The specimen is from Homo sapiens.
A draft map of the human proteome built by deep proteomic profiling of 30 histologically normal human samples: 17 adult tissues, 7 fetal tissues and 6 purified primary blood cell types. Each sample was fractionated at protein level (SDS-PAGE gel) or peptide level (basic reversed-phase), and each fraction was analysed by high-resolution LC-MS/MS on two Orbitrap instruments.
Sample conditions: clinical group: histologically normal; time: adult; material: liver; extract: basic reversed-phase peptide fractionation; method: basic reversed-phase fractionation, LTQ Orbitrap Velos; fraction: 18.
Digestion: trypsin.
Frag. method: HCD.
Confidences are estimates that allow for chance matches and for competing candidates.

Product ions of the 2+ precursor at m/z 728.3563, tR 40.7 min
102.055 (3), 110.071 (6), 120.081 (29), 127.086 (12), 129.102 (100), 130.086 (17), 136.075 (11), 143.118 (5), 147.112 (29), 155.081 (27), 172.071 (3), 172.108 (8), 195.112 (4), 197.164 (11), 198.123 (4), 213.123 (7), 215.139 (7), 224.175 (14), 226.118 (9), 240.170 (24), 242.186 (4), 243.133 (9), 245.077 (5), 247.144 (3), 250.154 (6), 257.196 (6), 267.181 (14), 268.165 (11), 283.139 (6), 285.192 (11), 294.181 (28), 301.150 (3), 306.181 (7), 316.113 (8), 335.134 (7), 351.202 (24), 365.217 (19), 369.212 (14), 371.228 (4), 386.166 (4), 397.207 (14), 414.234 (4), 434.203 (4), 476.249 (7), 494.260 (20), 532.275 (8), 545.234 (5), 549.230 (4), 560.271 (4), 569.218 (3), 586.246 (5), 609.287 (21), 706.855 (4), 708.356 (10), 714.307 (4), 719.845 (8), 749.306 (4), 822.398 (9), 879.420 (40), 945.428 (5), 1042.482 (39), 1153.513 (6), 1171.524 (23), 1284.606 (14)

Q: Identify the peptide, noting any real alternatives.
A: (+43.01)-KLEYGNVDEAFK [0.99]

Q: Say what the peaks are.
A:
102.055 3 Imm-E
110.071 6 ?
120.081 29 Imm-F
127.086 12 ?
129.102 100 y1-18
130.086 17 y1-17
136.075 11 Imm-Y
143.118 5 ?
147.112 29 y1
155.081 27 ?
172.071 3 internal GN
172.108 8 b1
195.112 4 ?
197.164 11 ?
198.123 4 ?
213.123 7 ?
215.139 7 internal LE-28
224.175 14 ?
226.118 9 ?
240.170 24 ?
242.186 4 ?
243.133 9 internal LE
245.077 5 internal DE
247.144 3 ?
250.154 6 ?
257.196 6 a2
267.181 14 b2-18
268.165 11 b2-17
283.139 6 ?
285.192 11 b2
294.181 28 y2
301.150 3 ?
306.181 7 ?
316.113 8 internal DEA
335.134 7 internal YGN
351.202 24 ?
365.217 19 y3
369.212 14 ?
371.228 4 ?
386.166 4 internal GNVD
397.207 14 b3-17
414.234 4 b3
434.203 4 internal YGNV
476.249 7 y4-18
494.260 20 y4
532.275 8 ?
545.234 5 ?
549.230 4 ?
560.271 4 b4-17
569.218 3 ?
586.246 5 ?
609.287 21 y5
706.855 4 ?
708.356 10 y6
714.307 4 ?
719.845 8 prec-17^2
749.306 4 ?
822.398 9 y7
879.420 40 y8
945.428 5 b8-17
1042.482 39 y9
1153.513 6 y10-18
1171.524 23 y10
1284.606 14 y11

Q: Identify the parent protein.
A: Aldehyde oxidase (AOX1, Q06278), residues 722 to 733.